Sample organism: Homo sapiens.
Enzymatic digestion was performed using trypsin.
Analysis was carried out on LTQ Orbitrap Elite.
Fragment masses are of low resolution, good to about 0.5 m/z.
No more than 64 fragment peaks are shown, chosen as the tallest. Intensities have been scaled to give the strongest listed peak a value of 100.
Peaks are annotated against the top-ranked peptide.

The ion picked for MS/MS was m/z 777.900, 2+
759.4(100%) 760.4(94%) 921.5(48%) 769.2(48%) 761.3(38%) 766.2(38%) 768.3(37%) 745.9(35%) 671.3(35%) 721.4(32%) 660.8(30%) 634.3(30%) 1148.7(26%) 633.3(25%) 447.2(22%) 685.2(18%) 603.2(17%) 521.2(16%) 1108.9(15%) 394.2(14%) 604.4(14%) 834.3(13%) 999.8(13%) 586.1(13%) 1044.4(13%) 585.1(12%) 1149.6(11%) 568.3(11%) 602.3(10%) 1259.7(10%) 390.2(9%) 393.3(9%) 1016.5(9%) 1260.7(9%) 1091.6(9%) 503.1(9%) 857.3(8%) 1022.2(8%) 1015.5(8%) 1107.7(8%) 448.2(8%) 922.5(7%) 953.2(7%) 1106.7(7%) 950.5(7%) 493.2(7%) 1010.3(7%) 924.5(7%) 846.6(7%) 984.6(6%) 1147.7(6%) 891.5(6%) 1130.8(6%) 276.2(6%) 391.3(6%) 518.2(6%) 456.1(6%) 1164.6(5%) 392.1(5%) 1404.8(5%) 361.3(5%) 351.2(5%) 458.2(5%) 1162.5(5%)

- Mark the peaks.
  921.5 y9; 769.2 prec-H2O^2; 721.4 y7 or b8; 634.3 b7 or y6; 1148.7 y12; 685.2 y14^2; 521.2 b6 or y5; 834.3 b9 or y8; 1149.6 y12 13C; 1016.5 b11-H2O or y10-H2O; 1091.6 y11; 503.1 b6-H2O; 922.5 y9 13C; 493.2 a6; 1130.8 y12-H2O; 1404.8 b15

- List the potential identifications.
  DAGYGGLSLSIEGPSK(+4.03)
Est. probability: 0.99

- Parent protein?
  Filamin-A (FLNA, P21333), residues 2074 to 2089.

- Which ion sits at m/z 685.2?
  Peak at m/z 685.2, assigned y14^2: the last 14 residues (GYGGLSLSIEGPSK), charge 2+.